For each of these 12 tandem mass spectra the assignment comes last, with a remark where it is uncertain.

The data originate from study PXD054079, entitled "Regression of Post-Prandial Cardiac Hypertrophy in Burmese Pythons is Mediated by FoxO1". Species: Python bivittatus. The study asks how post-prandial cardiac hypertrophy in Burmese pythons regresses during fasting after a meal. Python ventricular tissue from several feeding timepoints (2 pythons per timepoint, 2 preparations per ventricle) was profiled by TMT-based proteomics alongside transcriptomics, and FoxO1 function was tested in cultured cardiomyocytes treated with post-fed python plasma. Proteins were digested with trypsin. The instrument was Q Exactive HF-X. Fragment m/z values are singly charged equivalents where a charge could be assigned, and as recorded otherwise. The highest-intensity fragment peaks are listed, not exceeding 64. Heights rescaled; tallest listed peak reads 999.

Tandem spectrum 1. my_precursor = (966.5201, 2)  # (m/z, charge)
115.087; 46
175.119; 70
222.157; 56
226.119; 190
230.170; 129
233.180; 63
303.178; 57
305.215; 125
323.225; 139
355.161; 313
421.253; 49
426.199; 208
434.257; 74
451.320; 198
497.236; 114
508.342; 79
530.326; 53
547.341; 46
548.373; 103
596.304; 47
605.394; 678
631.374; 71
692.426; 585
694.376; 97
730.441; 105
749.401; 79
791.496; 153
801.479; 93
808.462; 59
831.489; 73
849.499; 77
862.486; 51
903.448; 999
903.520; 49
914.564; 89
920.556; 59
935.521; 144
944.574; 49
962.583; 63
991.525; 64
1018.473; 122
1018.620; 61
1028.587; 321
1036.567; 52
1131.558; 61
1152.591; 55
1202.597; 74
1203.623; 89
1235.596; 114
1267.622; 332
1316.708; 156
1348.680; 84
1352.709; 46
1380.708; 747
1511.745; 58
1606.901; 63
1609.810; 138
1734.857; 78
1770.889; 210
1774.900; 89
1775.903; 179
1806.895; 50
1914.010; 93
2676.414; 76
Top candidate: [+304.2071]-PQTVALN[+0.9840]GPSPWGFR
Assignment confidence: firm
PTMs: a TMTpro tag on the N-terminus and deamidation on N7
Molecular formula: C83[13C]7H135N21[15N]2O24
Share of listed intensity explained: 20%
Backbone bonds with an ion: 7 of 14
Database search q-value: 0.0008
Species: Python bivittatus
Observed mass: 1931.026 Da
Identified fragments:
y1	175.119
y8	903.448
y9	1018.473
y10	1131.558
y11	1202.597
b2	530.326
b3	631.374
b4	730.441
b5	801.479
b6	914.564
cleaved tag	305.215

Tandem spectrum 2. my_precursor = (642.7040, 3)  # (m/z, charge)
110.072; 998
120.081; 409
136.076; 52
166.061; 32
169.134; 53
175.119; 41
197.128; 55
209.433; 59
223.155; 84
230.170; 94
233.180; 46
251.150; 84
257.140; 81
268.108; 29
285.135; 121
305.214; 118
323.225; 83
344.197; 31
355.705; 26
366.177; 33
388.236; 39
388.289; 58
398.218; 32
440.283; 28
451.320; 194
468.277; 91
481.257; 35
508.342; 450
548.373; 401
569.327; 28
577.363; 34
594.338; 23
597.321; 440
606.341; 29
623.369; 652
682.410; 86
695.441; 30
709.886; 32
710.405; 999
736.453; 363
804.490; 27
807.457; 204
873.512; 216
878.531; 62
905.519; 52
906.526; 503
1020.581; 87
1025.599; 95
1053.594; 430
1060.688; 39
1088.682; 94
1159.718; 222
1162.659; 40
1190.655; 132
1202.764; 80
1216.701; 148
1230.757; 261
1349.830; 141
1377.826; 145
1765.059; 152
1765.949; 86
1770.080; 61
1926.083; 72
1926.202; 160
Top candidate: [+304.2071]-YEIPVFHLN[+0.9840]GK[+304.2071]
Assignment confidence: firm
PTMs: a TMTpro tag on the N-terminus, deamidation on N9 and a TMTpro tag on K11
Molecular formula: C79[13C]14H142N16[15N]4O23
Share of listed intensity explained: 75%
Backbone bonds with an ion: 10 of 10
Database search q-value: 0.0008
Species: Python bivittatus
Observed mass: 1925.090 Da
Identified fragments:
y1	451.320
y2	508.342
y3	623.369
y4	736.453
y5	873.512
y6	1020.581
y8	1216.701
b1	468.277
b2	597.321
b3	710.405
b4	807.457
b5	906.526
b6	1053.594
b7	1190.655
b9++	709.886
y3-NH3	606.341
a1	440.283
a2	569.327
a3	682.410
a5	878.531
a6	1025.599
a7	1162.659
int PV-CO	169.134
int PV	197.128
int HL-CO	223.155
int HL	251.150
int FH-CO	257.140
int FH	285.135
int PVF	344.197
int HLN[+0.9840]	366.177
int FHL	398.218
int PVFH	481.257
int PVFHL	594.338
imm(H)	110.072
imm(F)	120.081
imm(Y)	136.076
cleaved tag	305.214

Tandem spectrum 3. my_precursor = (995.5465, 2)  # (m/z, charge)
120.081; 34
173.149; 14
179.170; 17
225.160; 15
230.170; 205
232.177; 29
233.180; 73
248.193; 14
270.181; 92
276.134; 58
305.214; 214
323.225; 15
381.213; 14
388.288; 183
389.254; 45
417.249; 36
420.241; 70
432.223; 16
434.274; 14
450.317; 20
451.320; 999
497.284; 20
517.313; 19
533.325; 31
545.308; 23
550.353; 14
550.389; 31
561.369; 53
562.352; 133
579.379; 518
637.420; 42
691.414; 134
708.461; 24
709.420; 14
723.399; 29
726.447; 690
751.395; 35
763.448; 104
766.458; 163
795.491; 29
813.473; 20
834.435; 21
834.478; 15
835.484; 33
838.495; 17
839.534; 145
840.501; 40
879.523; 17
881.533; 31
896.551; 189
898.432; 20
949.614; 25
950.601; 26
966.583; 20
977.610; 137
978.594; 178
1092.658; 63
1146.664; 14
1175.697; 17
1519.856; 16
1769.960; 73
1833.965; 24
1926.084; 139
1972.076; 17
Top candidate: [+304.2071]-DLW[+31.9898]M[+15.9949]PVTSASVK[+304.2071]
Assignment confidence: good
PTMs: a TMTpro tag on the N-terminus, dioxidation on W3, oxidation on M4 and a TMTpro tag on K12
Molecular formula: C76[13C]14H146N16[15N]4O27S
Share of listed intensity explained: 29%
Backbone bonds with an ion: 9 of 11
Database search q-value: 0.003
Species: Python bivittatus
Observed mass: 1989.078 Da
Identified fragments:
y1	451.320
y2	550.389
y3	637.420
y4	708.461
y5	795.491
y8	1092.658
b1	420.241
b2	533.325
b3	751.395
b4	898.432
y9-CH4SO	1175.697
b4-CH4SO	834.435
a3	723.399
cleaved tag	305.214

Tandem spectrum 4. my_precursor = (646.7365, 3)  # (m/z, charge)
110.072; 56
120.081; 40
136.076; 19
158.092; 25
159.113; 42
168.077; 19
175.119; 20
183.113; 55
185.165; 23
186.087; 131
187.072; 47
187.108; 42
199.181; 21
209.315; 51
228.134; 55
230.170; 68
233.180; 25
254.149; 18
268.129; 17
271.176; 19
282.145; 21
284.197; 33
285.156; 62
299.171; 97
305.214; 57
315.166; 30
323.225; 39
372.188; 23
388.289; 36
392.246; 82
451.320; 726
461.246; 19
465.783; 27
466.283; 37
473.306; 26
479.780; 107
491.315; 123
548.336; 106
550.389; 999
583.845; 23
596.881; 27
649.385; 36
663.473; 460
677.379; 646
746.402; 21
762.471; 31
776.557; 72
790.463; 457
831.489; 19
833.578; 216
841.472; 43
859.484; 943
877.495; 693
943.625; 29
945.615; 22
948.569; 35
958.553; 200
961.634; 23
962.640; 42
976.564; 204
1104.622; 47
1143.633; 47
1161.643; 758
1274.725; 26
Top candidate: [+304.2071]-SVGELSVQGLIVK[+304.2071] with an M+1 precursor
Assignment confidence: firm
PTMs: a TMTpro tag on the N-terminus and a TMTpro tag on K13
Molecular formula: C75[13C]14H155N17[15N]4O25
Share of listed intensity explained: 89%
Backbone bonds with an ion: 12 of 12
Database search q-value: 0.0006
Species: Python bivittatus
Observed mass: 1937.188 Da (M+1 peak)
Identified fragments:
y1	451.320
y2	550.389
y3	663.473
y4	776.557
y5	833.578
y6	961.634
b1	392.246
b2	491.315
b3	548.336
b4	677.379
b5	790.463
b6	877.495
b7	976.564
b8	1104.622
b9	1161.643
b10	1274.725
b2-H2O	473.306
b6-H2O	859.484
b7-H2O	958.553
b9-H2O	1143.633
a4	649.385
a5	762.471
a7	948.569
int QG-CO	158.092
int SV-CO	159.113
int QG	186.087
int GE	187.072
int SV	187.108
int VQ	228.134
int GLI	284.197
int VQG	285.156
int QGL	299.171
int SVQ	315.166
int SVQG	372.188
cleaved tag	305.214
y6 isotope	962.640

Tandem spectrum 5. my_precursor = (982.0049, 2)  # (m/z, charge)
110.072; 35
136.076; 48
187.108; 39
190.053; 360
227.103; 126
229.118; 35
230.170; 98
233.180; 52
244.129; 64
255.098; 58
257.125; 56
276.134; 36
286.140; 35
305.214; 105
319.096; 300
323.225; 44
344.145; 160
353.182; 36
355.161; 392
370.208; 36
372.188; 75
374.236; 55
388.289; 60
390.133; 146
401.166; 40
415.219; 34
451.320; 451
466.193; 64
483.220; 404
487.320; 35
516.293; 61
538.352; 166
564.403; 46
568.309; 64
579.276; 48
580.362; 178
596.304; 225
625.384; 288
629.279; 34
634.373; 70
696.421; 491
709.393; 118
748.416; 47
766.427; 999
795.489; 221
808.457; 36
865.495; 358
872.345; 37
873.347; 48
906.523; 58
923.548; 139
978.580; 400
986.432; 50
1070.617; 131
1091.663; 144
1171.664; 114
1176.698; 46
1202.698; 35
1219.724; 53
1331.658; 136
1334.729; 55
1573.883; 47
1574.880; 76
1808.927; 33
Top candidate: LDDVGEYTFQVASSK[+304.2071]
Assignment confidence: firm
PTMs: a TMTpro tag on K15
Molecular formula: C81[13C]7H136N18[15N]2O30
Share of listed intensity explained: 30%
Backbone bonds with an ion: 11 of 14
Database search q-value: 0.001
Species: Python bivittatus
Observed mass: 1961.995 Da
Identified fragments:
y1	451.320
y2	538.352
y3	625.384
y4	696.421
y5	795.489
y6	923.548
y7	1070.617
y8	1171.664
y9	1334.729
b2	229.118
b3	344.145
b6	629.279
y6-NH3	906.523
int VGE	286.140
int DVGE	401.166
imm(Y)	136.076
cleaved tag	305.214

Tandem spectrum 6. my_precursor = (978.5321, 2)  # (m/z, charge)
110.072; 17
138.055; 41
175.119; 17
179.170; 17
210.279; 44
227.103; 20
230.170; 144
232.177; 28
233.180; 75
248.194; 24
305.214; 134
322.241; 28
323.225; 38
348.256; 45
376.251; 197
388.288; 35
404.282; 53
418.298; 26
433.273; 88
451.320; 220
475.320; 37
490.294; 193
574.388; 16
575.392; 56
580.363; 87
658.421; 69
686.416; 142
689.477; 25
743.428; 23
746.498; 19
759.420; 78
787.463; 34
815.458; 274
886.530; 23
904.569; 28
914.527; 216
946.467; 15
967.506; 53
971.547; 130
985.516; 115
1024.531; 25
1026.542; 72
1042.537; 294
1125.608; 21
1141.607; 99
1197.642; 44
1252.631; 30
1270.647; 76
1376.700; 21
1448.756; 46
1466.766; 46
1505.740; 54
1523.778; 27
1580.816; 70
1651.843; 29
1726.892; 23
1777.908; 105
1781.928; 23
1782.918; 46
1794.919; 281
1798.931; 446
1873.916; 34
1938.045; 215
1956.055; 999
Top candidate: unidentified
Observed mass: 1955.050 Da

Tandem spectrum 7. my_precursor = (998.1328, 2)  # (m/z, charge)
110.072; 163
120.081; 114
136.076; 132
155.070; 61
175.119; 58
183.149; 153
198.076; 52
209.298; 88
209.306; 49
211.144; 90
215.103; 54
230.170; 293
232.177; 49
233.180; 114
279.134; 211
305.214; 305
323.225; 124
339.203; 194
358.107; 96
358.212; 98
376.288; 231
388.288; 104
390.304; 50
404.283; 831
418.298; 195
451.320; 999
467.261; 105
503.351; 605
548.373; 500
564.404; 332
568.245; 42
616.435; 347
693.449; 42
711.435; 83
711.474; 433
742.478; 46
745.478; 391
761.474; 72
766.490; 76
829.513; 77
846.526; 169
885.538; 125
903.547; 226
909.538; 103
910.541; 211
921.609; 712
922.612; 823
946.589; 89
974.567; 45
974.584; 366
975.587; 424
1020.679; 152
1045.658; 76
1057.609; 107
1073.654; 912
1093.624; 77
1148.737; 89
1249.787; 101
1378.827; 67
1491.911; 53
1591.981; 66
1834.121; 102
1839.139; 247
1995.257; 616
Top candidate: [+304.2071]-VVIETGAVPIFIK[+304.2071] with an M+1 precursor
Assignment confidence: firm
PTMs: a TMTpro tag on the N-terminus and a TMTpro tag on K13
Molecular formula: C83[13C]14H162N16[15N]4O23
Share of listed intensity explained: 66%
Backbone bonds with an ion: 11 of 12
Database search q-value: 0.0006
Species: Python bivittatus
Observed mass: 1994.251 Da (M+1 peak)
Identified fragments:
y1	451.320
y2	564.404
y3	711.474
y5	921.609
y6	1020.679
y8	1148.737
y9	1249.787
y10	1378.827
y11	1491.911
b1	404.283
b2	503.351
b3	616.435
b4	745.478
b5	846.526
b6	903.547
b7	974.584
b8	1073.654
b6-H2O	885.538
a1	376.288
a7	946.589
a8	1045.658
int PI-CO	183.149
int PI	211.144
int PIF	358.212
imm(F)	120.081
cleaved tag	305.214
y5 isotope	922.612
b7 isotope	975.587

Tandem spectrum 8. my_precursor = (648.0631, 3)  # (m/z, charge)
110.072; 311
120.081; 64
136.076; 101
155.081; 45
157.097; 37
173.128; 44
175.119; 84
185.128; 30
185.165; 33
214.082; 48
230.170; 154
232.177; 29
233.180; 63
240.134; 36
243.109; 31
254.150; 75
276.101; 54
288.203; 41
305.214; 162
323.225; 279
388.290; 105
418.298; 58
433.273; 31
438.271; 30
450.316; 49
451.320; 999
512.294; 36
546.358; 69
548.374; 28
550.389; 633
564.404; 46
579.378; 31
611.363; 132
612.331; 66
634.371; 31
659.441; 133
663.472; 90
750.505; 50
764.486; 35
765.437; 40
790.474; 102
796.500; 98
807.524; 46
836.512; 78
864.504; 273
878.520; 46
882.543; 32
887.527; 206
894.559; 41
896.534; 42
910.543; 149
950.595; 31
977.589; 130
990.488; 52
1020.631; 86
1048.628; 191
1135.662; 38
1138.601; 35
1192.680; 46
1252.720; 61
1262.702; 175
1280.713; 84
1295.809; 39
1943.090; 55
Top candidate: VGGQLRPGVLASGSLVK[+304.2071]
Assignment confidence: firm
PTMs: a TMTpro tag on K17
Molecular formula: C80[13C]7H153N23[15N]2O24
Share of listed intensity explained: 50%
Backbone bonds with an ion: 11 of 16
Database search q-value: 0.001
Species: Python bivittatus
Observed mass: 1941.167 Da
Identified fragments:
y1	451.320
y2	550.389
y3	663.472
y4	750.505
y5	807.524
y6	894.559
b2	157.097
b6	611.363
b8	765.437
b9	864.504
b10	977.589
b11	1048.628
b12	1135.662
b13	1192.680
a9	836.512
a11	1020.631
int PG	155.081
int LA	185.128
int GGQ	243.109
int PGV	254.150
int PGVLA	438.271
cleaved tag	305.214

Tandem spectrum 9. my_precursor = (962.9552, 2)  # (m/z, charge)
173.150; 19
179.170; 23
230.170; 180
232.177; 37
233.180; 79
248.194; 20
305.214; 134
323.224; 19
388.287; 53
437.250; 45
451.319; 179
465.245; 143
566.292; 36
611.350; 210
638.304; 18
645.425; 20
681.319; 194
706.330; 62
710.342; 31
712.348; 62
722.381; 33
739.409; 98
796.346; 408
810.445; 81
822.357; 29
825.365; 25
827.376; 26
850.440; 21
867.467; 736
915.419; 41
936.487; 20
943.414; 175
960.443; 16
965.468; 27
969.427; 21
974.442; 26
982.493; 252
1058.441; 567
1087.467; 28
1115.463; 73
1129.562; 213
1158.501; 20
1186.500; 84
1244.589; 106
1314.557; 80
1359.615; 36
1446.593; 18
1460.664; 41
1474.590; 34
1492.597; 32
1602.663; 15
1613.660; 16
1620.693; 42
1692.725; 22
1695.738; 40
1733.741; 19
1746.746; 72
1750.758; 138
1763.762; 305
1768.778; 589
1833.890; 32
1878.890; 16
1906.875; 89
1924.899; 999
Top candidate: [+304.2071]-C[+57.0215]TDDFN[+0.9840]GAQC[+57.0215]K[+304.2071]
Assignment confidence: firm
PTMs: a TMTpro tag on the N-terminus, carbamidomethylation on C1, deamidation on N6, carbamidomethylation on C10 and a TMTpro tag on K11
Molecular formula: C67[13C]14H127N17[15N]4O28S2
Share of listed intensity explained: 70%
Backbone bonds with an ion: 10 of 10
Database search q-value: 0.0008
Species: Python bivittatus
Observed mass: 1923.896 Da
Identified fragments:
y1	451.319
y2	611.350
y3	739.409
y4	810.445
y5	867.467
y6	982.493
y7	1129.562
y8	1244.589
y9	1359.615
y10	1460.664
b1	465.245
b2	566.292
b3	681.319
b4	796.346
b5	943.414
b6	1058.441
b7	1115.463
b8	1186.500
b9	1314.557
b10	1474.590
y3-NH3	722.381
y5-NH3	850.440
y6-NH3	965.468
a1	437.250
a5	915.419
a7	1087.467
a8	1158.501
a10	1446.593
precursor	1924.899
cleaved tag	305.214

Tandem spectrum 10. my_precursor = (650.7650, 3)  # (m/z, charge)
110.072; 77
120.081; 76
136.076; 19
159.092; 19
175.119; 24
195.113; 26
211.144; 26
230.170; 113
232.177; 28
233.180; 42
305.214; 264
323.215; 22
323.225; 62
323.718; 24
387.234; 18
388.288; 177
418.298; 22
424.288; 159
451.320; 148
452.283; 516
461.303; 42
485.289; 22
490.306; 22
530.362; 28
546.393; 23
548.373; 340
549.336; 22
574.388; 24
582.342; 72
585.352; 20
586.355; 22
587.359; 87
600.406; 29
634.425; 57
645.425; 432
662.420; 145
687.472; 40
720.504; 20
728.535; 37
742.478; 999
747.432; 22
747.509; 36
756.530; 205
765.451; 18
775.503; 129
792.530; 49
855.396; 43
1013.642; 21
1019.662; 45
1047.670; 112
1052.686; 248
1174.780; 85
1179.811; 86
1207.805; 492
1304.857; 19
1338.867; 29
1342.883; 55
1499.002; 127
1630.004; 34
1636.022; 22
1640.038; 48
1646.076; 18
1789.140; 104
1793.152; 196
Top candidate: [+304.2071]-FPLLK[+304.2071]PPPK[+304.2071] with an M+1 precursor
Assignment confidence: firm
PTMs: a TMTpro tag on the N-terminus, a TMTpro tag on K5 and a TMTpro tag on K9
Molecular formula: C77[13C]21H160N14[15N]6O19
Share of listed intensity explained: 66%
Backbone bonds with an ion: 8 of 8
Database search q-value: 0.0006
Species: Python bivittatus
Observed mass: 1949.273 Da (M+1 peak)
Identified fragments:
y1	451.320
y2	548.373
y3	645.425
y3++	323.215
y4	742.478
y5	1174.780
b1	452.283
b2	549.336
b3	662.420
b4	775.503
b5	1207.805
b6	1304.857
y2-H2O	530.362
a1	424.288
a3	634.425
a4	747.509
a5	1179.811
int PP	195.113
int PL	211.144
int LK[+304.2071]	546.393
int PLLK[+304.2071]	756.530
imm(F)	120.081
cleaved tag	305.214
y3++ isotope	323.718

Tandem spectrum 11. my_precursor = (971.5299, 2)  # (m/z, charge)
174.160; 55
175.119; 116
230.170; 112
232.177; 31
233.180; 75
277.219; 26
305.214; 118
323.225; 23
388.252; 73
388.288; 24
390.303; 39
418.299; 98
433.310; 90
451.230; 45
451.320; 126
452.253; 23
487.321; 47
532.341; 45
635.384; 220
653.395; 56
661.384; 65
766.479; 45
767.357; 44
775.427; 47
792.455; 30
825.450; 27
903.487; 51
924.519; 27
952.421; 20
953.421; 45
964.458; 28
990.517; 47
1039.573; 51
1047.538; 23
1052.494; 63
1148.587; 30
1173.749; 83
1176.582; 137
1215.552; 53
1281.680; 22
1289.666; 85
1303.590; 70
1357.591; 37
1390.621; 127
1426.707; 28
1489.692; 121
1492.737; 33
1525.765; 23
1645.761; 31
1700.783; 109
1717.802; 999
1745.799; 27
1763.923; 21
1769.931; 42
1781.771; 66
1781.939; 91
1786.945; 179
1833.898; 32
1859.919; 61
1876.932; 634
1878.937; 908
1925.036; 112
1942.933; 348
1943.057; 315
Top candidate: [+304.2071]-LNENQSGELW[+15.9949]K[+304.2071]
Assignment confidence: tentative
Observed mass: 1941.045 Da
Identified fragments:
y1	451.320
y2	653.395
y3	766.479
y6	1039.573
y8	1281.680
b1	418.299
b2	532.341
b3	661.384
b4	775.427
b5	903.487
b6	990.517
b7	1047.538
b8	1176.582
b9	1289.666
y1-H2O	433.310
y2-H2O	635.384
a1	390.303
a8	1148.587
cleaved tag	305.214

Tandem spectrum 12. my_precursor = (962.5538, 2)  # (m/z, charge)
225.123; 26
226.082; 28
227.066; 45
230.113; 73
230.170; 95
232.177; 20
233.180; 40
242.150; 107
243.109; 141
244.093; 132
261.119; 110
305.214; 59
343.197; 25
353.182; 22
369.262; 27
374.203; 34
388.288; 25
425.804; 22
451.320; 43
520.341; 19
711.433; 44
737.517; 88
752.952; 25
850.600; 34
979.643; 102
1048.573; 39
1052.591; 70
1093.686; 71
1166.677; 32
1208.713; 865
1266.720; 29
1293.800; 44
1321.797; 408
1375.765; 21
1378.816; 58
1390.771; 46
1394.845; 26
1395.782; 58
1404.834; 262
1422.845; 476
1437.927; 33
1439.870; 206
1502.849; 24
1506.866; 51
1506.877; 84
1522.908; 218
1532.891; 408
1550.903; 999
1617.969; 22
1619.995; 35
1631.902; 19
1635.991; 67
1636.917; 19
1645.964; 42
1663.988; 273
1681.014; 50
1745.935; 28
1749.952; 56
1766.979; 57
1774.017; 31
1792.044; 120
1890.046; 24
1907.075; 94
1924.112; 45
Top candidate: [+304.2071]-K[+304.2071]LENDITQIQN
Assignment confidence: firm
PTMs: a TMTpro tag on the N-terminus and a TMTpro tag on K1
Molecular formula: C71[13C]14H144N18[15N]4O27
Share of listed intensity explained: 75%
Backbone bonds with an ion: 10 of 10
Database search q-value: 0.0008
Species: Python bivittatus
Observed mass: 1923.093 Da
Identified fragments:
y2	261.119
y3	374.203
b1	737.517
b2	850.600
b3	979.643
b4	1093.686
b5	1208.713
b6	1321.797
b7	1422.845
b8	1550.903
b9	1663.988
b10	1792.044
y2-H2O	243.109
y2-NH3	244.093
b7-H2O	1404.834
b8-H2O	1532.891
b9-H2O	1645.964
a6	1293.800
a7	1394.845
a8	1522.908
a9	1635.991
int TQ	230.113
int QI	242.150
int ITQ	343.197
cleaved tag	305.214